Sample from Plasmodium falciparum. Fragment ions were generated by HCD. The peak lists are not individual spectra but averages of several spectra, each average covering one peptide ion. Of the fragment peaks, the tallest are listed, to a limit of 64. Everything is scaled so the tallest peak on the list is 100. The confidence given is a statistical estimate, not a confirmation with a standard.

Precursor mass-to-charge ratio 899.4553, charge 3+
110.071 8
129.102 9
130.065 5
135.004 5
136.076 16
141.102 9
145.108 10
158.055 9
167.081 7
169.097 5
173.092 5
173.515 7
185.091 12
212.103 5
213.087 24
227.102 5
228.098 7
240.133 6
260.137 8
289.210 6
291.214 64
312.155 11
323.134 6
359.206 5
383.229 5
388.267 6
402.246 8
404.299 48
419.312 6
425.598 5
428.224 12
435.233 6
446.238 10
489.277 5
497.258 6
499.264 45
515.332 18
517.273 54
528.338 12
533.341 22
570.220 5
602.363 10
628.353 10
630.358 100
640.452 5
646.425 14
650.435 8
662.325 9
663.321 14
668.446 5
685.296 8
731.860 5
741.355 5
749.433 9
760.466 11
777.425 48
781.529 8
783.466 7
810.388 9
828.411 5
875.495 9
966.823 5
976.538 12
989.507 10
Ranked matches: {"[iTRAQ4plex]-DVSALFPDVVNC[Carbamidomethyl]MQTDNLELK[iTRAQ4plex]": "99%"}
PTMs: an iTRAQ 4-plex tag on the N-terminus, carbamidomethylation on C12 and an iTRAQ 4-plex tag on K21
Cleavages seen: 14 of 20
Residues the ladder does not order: P7-D8, V9-Q14
Assigned peaks:
b(5) 630.358
y(1) 291.214
b(4) 517.273
y(2) 404.299
b(6) 777.425
b(4)-H2O 499.264
PD internal 213.087
y(3) 533.341
y(3)-H2O 515.332
y(4) 646.425
PD-CO internal 185.091
y(7) 976.538
b(3)-H2O 428.224
PDV internal 312.155
y(5) 760.466
intact tag 145.108
a(5) 602.363
b(8) 989.507
b(3) 446.238
y(6) 875.495
a(6) 749.433
b(1) 260.137
PDVVNC[Carbamidomethyl] internal 685.296
a(4) 489.277
b(2) 359.206